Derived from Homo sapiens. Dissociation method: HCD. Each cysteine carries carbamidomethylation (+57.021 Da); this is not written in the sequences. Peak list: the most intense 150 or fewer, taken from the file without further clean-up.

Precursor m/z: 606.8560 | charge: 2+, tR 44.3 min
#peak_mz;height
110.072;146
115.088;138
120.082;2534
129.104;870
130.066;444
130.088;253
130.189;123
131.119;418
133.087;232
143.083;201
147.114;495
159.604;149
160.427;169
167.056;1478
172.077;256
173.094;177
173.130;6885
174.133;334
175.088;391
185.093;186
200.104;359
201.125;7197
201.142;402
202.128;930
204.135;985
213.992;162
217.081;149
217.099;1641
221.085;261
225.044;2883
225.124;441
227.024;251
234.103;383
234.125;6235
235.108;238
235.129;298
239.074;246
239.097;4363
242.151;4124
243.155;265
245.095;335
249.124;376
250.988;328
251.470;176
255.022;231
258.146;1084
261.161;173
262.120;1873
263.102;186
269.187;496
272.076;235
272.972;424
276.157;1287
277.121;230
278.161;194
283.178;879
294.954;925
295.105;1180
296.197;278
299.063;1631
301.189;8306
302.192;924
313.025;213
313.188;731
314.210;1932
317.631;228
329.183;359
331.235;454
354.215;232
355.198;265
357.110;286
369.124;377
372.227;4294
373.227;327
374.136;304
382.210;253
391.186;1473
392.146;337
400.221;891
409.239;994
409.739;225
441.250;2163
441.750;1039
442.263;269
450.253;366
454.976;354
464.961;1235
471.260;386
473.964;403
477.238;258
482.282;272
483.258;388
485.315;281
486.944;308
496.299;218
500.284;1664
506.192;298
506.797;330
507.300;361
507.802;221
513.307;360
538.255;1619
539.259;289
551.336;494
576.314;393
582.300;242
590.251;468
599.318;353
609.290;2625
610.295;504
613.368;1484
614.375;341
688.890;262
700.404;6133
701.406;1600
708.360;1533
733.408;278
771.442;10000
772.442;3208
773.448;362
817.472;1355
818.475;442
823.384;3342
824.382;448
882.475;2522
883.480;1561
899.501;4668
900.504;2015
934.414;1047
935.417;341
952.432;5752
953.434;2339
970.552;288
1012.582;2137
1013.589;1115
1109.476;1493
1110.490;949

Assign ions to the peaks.
129.104 y(1)-H2O; 130.088 y(1)-NH3; 147.114 y(1); 173.130 a(2); 174.133 a(2) isotope; 200.104 int(QA); 201.125 b(2); 202.128 b(2) isotope; 204.135 y(2); 242.151 int(LQ); 243.155 int(LQ) isotope; 283.178 y(3)-H2O; 296.197 b(3)-H2O; 301.189 y(3); 302.192 y(3) isotope; 313.188 int(LQA); 314.210 b(3); 329.183 int(SLQ); 354.215 y(4)-H2O; 355.198 y(4)-NH3; 372.227 y(4); 373.227 y(4) isotope; 400.221 int(LQAS); 441.250 y(9)-H2O^2; 441.750 y(9)-H2O^2 isotope; 450.253 y(9)^2; 483.258 y(5)-NH3; 485.315 a(5); 500.284 y(5); 506.797 y(10)^2; 507.300 y(10)^2 isotope; 507.802 y(10)^2 2nd isotope; 513.307 b(5); 613.368 y(6); 614.375 y(6) isotope; 700.404 y(7); 701.406 y(7) isotope; 771.442 y(8); 772.442 y(8) isotope; 773.448 y(8) 2nd isotope; 882.475 y(9)-NH3; 883.480 y(9)-NH3 isotope; 899.501 y(9); 900.504 y(9) isotope; 1012.582 y(10); 1013.589 y(10) isotope

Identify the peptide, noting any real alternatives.
1) SLLQASLQAPGK (prob. 99%)

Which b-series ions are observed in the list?
b2, b3 and b5.

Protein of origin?
Protein STPG3 (STPG3, Q8N7X2), residues 216 to 227.